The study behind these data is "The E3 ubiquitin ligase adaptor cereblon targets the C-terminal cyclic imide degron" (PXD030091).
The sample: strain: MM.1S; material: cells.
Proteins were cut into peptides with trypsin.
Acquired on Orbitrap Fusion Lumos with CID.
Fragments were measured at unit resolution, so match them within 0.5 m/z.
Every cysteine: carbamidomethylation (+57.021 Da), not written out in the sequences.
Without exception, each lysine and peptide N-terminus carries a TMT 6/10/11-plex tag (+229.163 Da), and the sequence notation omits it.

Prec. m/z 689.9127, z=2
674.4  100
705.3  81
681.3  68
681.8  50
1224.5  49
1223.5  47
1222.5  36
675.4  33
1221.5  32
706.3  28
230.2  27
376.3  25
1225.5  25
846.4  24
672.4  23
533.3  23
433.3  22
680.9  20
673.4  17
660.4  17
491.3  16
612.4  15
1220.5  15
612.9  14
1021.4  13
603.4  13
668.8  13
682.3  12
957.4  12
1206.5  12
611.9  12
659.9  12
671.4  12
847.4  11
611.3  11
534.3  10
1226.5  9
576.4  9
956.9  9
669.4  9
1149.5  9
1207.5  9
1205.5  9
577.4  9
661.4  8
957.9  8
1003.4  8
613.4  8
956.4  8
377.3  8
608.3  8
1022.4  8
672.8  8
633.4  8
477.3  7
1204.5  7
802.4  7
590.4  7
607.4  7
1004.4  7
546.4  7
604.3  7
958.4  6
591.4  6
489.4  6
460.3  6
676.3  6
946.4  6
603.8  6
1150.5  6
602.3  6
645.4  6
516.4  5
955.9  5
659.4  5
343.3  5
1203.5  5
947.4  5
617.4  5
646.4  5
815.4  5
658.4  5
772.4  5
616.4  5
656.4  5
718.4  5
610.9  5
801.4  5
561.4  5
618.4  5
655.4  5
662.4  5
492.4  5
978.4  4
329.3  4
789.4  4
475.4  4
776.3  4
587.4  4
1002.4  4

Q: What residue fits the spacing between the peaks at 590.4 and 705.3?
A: The match is aspartate (D): gap 114.9, residue mass 115.0.

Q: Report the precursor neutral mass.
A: 1377.811 Da, i.e. (m/z − 1.00728) × 2.

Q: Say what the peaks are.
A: y1 +K 376.3; y2 +G 433.3; y3 +L 546.4; y4 +G 603.4; y5 +A 674.4; y6 +D 789.4; y7 +G 846.4; b2 +FR 533.3; b3 +G 590.4; b4 +D 705.3; b5 +A 776.3; b7 +GL 946.4; b8 +G 1003.4; y5-H2O 656.4; y6-NH3 772.4; b2-NH3 516.4; b6-H2O 815.4; precursor-H2O^2 681.3; precursor-NH3^2 681.8; b2 isotope 534.3; y5 isotope 675.4; b4 isotope 706.3; y7 isotope 847.4; b8 isotope 1004.4

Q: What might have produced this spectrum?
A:
1. FRGDAGLGK: 0.99